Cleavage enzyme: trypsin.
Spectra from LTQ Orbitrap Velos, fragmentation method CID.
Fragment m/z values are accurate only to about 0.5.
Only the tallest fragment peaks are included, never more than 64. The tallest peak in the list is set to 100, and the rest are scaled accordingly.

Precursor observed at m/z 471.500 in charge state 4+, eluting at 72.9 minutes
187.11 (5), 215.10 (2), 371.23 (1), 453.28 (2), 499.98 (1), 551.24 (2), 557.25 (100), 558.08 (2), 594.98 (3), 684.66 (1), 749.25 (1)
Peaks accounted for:
mz,ion
557.25,y14^3
594.98,y15^3 +I
215.10,b2 +TI
187.11,a2
Possible sequences: {"TIGDEFIKVFEEEAKK": "strong"}
Modified residues: none; Calculated mass: 1881.9724 Da; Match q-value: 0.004; Measured neutral mass: 1881.971 Da